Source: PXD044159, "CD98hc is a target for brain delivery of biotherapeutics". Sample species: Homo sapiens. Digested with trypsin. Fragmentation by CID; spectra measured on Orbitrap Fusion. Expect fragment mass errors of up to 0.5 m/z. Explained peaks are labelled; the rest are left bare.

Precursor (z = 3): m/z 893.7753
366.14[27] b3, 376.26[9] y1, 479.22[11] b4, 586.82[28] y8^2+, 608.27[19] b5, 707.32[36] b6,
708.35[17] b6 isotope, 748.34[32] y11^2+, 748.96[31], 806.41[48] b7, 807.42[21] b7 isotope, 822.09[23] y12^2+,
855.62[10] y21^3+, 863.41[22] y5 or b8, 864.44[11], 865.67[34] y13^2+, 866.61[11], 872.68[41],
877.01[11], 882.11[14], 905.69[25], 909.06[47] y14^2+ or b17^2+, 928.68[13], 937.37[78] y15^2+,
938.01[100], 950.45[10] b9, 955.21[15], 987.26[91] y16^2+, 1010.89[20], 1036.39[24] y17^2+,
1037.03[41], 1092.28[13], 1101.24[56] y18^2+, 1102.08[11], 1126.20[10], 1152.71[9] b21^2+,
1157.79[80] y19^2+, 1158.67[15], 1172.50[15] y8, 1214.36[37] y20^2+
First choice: DHIIEVVGSSM(+15.99)PLIGDHQDEDK(+229.16) - 95%
Formula: C111[13C]4H184N29[15N]O41S; Monoisotopic mass: 2678.3061 Da; Precursor mass error: -0.7 ppm; Share of listed intensity explained: 67%; Bond coverage: 12 of 21; Source protein: Synapsin-1 (SYN1, P17600); Location: 382-403; Species: Homo sapiens